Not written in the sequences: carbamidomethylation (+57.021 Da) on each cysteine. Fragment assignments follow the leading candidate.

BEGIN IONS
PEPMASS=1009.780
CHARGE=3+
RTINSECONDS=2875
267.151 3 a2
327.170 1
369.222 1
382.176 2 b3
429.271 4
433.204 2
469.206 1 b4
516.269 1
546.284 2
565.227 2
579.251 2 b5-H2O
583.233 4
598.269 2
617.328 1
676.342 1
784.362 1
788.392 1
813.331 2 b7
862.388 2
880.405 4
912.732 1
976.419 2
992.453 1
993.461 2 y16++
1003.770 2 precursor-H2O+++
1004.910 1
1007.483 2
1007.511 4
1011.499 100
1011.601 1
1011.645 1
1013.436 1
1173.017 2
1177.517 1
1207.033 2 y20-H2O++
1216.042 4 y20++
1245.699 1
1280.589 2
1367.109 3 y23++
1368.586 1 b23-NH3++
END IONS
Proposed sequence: FFSSQSENDM(ox)ISLDEYVENM(ox)KPEQK
Estimated probability: 0.90
Alternatives: none found
Monoisotopic mass: 3026.3161 Da
Intensity explained: 13%
Observed mass: 3026.318 Da
Stretches of unproven order: S6-E7, N8-D9, M10-K25

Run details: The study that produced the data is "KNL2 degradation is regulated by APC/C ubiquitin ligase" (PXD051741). The analysed material came from Arabidopsis thaliana. Conditions of this sample: extract: IgG bead affinity purification, in-gel tryptic digest. Enzymatic digestion was performed using trypsin. MS/MS acquired on maXis.